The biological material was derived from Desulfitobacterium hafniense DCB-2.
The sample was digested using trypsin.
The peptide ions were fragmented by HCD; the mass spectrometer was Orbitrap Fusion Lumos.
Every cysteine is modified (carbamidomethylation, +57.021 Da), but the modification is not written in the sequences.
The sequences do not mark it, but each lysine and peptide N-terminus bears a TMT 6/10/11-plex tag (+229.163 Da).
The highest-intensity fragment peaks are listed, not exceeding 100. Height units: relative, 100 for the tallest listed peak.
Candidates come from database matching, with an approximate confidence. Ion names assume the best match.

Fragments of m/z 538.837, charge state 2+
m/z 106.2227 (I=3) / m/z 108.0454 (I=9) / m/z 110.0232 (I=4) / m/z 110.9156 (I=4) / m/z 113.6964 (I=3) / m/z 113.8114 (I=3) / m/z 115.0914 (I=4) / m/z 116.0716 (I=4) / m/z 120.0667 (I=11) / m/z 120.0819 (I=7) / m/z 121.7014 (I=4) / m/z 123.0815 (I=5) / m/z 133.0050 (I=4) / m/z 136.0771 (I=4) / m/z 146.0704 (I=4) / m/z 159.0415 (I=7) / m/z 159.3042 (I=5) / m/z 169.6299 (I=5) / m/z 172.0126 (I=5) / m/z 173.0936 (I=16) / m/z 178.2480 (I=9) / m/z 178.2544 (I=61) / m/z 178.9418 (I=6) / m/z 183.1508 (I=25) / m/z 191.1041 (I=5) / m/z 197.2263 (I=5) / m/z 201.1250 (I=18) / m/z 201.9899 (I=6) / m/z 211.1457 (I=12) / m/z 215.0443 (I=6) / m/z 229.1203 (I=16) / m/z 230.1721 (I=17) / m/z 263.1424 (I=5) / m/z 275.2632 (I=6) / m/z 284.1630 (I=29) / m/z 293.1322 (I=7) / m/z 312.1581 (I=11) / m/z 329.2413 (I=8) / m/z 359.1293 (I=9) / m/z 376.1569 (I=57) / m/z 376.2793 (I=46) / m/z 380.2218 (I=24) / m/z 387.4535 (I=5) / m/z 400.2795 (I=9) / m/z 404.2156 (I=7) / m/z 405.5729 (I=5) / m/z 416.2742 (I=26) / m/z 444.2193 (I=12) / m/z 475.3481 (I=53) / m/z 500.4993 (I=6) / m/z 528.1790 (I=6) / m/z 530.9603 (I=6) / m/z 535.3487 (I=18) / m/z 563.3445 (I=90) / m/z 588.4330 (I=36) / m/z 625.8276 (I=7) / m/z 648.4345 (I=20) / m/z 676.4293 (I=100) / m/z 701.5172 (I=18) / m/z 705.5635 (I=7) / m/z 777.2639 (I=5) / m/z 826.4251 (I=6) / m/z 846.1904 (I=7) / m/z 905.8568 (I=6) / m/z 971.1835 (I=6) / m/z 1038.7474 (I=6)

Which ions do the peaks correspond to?
120.0667	y1 +T
191.1041	y2 +A
329.2413	b1 +V
416.2742	b2 +S
563.3445	b3 +F
676.4293	b4 +L
173.0936	y2-18
535.3487	a3
648.4345	a4
120.0819	Imm-F
230.1721	intact tag

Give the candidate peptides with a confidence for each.
VSFLPLAT (near certain)

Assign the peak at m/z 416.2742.
The peak at m/z 416.2742 is the ion b2, which here means the first 2 residues (VS), charge 1+.

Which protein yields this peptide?
L-lactate permease (Dhaf_3390, B8G2Q8), residues 340 to 347.

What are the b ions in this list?
b1, b2, b3 and b4.